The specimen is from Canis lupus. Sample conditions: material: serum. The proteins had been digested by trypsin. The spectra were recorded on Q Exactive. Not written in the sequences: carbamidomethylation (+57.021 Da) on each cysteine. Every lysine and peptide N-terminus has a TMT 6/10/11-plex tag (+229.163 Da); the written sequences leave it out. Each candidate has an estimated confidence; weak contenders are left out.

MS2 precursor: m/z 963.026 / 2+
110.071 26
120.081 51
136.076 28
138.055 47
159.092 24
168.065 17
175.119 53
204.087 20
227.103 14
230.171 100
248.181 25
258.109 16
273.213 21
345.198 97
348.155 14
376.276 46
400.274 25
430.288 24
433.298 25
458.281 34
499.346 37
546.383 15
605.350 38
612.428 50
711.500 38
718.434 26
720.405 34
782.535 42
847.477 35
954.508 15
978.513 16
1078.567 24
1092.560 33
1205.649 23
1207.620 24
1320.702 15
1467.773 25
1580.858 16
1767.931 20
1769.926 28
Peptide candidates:
1. DIFLEMNIPYSVVR: secure, 99%
Molecular formula: C86[13C]4H142N19[15N]O24S | Explained intensity: 57% | Cleavages seen: 9 of 13 | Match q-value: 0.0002 | Measured neutral mass: 1924.037 Da
Assigned peaks: 120.081 imm F, 136.076 imm Y, 175.119 y1, 230.171 tag ion, 345.198 b1, 348.155 PYS internal, 430.288 a2, 458.281 b2, 605.350 b3, 718.434 b4, 720.405 y6, 847.477 b5, 954.508 precursor-17^2, 978.513 b6, 1078.567 y9, 1092.560 b7, 1205.649 b8, 1207.620 y10, 1320.702 y11, 1467.773 y12, 1580.858 y13